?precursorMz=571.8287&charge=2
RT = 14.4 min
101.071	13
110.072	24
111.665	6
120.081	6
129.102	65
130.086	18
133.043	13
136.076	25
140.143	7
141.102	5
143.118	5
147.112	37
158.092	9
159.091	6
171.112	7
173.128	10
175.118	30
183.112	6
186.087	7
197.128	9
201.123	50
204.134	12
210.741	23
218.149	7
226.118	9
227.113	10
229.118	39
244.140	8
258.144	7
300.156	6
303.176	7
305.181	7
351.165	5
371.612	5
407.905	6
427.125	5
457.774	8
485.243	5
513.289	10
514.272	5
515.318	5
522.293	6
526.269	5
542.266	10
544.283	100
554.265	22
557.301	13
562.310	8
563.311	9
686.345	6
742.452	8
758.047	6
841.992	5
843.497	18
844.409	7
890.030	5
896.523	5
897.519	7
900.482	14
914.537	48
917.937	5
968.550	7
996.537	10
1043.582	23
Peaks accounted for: 129.102 [y1-18], 130.086 [y1-17], 147.112 [y1], 201.123 [a2], 218.149 [y2], 229.118 [b2], 300.156 [b3], 305.181 [y3], 457.774 [y9^2], 513.289 [y10-18^2], 515.318 [y5], 522.293 [y10^2], 563.311 [p-17^2], 742.452 [y7], 843.497 [y8], 896.523 [y9-18], 897.519 [y9-17], 914.537 [y9], 968.550 [a10], 996.537 [b10], 1043.582 [y10]
Plausible peptides:
* VEATARPLSAK: secure, 99%
Mass error: -2.3 ppm
Share of listed intensity explained: 44%
Bonds covered: 8 of 10
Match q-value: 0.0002
Source protein: Microtubule-associated protein futsch-like isoform X1 (LOC116292168, A0A6P8HHH8)
Position in protein: 1204-1214
Precursor neutral mass: 1141.643 Da
Residues the ladder does not order: A5-R6, P7-L8

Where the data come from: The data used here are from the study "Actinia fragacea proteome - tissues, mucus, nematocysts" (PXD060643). Organism(s): Actinia fragacea. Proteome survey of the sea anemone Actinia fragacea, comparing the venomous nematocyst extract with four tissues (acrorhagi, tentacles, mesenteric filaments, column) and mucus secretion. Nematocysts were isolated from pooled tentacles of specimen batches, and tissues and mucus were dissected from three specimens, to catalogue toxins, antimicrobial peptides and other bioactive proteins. Conditions of this sample: material: nematocysts; extract: SDT buffer protein extract, trypsin digest. Digestion enzyme: trypsin. Instrument: Q Exactive HF.